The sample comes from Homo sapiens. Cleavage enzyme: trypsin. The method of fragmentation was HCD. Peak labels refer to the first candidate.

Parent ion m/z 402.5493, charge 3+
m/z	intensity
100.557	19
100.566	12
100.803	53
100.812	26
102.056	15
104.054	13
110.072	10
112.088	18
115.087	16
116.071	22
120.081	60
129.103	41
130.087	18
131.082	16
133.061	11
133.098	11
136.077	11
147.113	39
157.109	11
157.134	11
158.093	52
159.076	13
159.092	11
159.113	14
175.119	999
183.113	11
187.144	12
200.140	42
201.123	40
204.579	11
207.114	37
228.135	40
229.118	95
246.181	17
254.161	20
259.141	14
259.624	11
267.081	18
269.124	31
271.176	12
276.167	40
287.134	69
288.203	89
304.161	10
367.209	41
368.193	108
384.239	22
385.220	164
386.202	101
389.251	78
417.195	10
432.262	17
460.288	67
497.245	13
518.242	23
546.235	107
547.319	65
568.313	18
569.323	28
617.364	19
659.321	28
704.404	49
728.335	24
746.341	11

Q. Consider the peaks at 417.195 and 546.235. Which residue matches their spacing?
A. The separation is 129.040, consistent with glutamate (E) at residue mass 129.043.

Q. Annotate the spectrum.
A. 175.119 is y1 | 276.167 is y2 | 389.251 is y3 | 460.288 is y4 | 547.319 is y5 | 417.195 is b3 | 546.235 is b4 | 659.321 is b5 | 157.109 is y1-H2O | 158.093 is y1-NH3 | 259.141 is y2-NH3 | 728.335 is b6-H2O | 518.242 is a4 | 131.082 is int SA-CO | 159.076 is int SA | 183.113 is int LS-H2O | 201.123 is int LS | 102.056 is immonium E | 104.054 is immonium M | 112.088 is immonium R-NH3

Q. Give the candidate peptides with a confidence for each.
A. MREELSALTR (very strong, 99%)

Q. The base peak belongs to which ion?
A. The peak at m/z 175.119 is y1: the last residue (R), charge 1+.

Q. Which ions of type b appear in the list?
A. b3, b4 and b5.

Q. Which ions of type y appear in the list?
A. y1, y2, y3, y4 and y5.